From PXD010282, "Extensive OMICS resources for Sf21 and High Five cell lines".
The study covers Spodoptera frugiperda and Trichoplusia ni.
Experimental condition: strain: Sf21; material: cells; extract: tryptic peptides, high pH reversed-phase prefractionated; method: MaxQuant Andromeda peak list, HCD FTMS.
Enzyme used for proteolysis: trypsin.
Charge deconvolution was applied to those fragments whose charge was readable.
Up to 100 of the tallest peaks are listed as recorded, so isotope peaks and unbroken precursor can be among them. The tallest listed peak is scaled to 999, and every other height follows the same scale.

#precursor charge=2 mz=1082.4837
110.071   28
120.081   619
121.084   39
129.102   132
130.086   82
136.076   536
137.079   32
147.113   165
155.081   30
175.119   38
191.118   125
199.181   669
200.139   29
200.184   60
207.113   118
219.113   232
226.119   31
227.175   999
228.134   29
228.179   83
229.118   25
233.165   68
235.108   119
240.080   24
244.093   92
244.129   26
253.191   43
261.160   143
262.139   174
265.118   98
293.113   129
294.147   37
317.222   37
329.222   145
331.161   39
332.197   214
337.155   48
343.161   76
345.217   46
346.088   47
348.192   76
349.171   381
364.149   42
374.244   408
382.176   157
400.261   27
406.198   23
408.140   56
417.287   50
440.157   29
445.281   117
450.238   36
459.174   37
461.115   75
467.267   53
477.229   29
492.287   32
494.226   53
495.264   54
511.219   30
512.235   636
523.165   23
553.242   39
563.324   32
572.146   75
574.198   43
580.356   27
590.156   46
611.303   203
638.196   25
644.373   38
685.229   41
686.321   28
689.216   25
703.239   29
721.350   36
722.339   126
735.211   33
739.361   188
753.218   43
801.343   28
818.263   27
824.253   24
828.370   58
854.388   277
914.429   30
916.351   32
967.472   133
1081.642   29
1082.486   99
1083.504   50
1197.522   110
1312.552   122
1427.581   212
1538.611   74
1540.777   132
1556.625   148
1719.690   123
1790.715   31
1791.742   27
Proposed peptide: LLFAYEDDDDIDQVYSDK, 0.99
Mods: none
Molecular formula: C96H138N20O37
Calculated monoisotopic mass: 2162.9532 Da
Intensity explained: 83%
Backbone bonds with an ion: 15 of 17
Residues the ladder does not order: none
Peak assignments:
  147.113 y1
  262.139 y2
  349.171 y3
  512.235 y4
  611.303 y5
  739.361 y6
  854.388 y7
  967.472 y8
  1197.522 y10
  1312.552 y11
  1427.581 y12
  1556.625 y13
  1719.690 y14
  1790.715 y15
  227.175 b2
  374.244 b3
  445.281 b4
  129.102 y1-H2O
  130.086 y1-NH3
  244.129 y2-H2O
  331.161 y3-H2O
  494.226 y4-H2O
  721.350 y6-H2O
  722.339 y6-NH3
  1538.611 y13-H2O
  199.181 a2
  417.287 a4
  1082.486 parent++
  191.118 int(FA-CO)
  200.139 int(QV-CO)
  207.113 int(AY-CO)
  219.113 int(FA)
  228.134 int(QV)
  229.118 int(DI)
  233.165 int(LF-CO)
  235.108 int(AY)
  244.093 int(DQ)
  261.160 int(LF)
  265.118 int(YE-CO)
  293.113 int(YE)
  332.197 int(LFA)
  343.161 int(DQV)
  346.088 int(DDD)
  364.149 int(AYE)
  382.176 int(FAY)
  408.140 int(YED)
  459.174 int(DDDI)
  461.115 int(DDDD)
  511.219 int(FAYE)
  523.165 int(YEDD)
  120.081 F immonium
  136.076 Y immonium
  121.084 F immonium iso1
  137.079 Y immonium iso1
  200.184 a2 iso1
  228.179 b2 iso1